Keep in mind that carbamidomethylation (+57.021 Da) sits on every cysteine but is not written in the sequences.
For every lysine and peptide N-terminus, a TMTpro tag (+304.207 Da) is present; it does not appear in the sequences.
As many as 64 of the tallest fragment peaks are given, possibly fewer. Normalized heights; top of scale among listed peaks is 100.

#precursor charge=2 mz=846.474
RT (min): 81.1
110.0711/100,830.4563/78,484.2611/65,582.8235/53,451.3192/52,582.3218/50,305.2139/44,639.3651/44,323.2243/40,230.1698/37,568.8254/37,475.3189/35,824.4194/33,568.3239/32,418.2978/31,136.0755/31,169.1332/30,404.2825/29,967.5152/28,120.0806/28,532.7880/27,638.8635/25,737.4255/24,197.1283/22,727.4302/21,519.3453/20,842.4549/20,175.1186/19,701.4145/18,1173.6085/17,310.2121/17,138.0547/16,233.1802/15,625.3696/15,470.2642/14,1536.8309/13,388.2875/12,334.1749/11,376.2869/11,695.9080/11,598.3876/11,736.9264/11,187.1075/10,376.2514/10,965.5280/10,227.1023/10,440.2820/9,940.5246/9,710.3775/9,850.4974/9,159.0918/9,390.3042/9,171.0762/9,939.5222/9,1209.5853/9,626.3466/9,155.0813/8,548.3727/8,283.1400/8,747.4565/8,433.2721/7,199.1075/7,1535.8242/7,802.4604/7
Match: LTPYADEFK
Certainty: 0.99
Not ruled out: none close
PTMs: only the fixed ones
Formula: C67[13C]14H124N12[15N]4O22
Theoretical neutral mass: 1690.9427 Da
Intensity explained: 21%
Backbone bonds with an ion: 6 of 8
Peak identities: 451.3192 (y1); 598.3876 (y2); 727.4302 (y3); 842.4549 (y4); 1173.6085 (y7); 418.2978 (b1); 519.3453 (b2); 850.4974 (b5); 965.5280 (b6); 390.3042 (a1); 120.0806 (imm. F); 136.0755 (imm. Y); 305.2139 (whole tag)

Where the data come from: This sample is of Homo sapiens origin. Enzyme: trypsin. Recorded with HCD fragmentation (instrument: Orbitrap Exploris 480).